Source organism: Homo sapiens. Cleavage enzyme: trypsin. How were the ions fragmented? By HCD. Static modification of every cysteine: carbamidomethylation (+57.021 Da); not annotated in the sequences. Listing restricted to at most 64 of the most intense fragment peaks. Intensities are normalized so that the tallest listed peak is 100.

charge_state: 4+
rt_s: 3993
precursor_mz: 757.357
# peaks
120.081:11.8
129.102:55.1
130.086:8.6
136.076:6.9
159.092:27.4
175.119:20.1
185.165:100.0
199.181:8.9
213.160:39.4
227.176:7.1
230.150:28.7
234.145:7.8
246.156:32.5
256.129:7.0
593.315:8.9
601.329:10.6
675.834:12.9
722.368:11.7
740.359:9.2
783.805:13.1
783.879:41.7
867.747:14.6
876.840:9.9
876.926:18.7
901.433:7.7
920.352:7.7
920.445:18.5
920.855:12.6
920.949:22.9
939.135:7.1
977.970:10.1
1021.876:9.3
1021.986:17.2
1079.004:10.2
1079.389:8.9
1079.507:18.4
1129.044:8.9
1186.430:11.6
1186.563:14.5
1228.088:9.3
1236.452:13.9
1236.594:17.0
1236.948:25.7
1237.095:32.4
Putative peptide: VIITKTDVDSDSWSEIREDDEAFEAR (prob. 0.60)
Fragment assignments: 120.081 = immonium F; 159.092 = immonium W; 175.119 = y1; 185.165 = a2; 213.160 = b2; 246.156 = y2; 593.315 = y5; 722.368 = b13-NH3++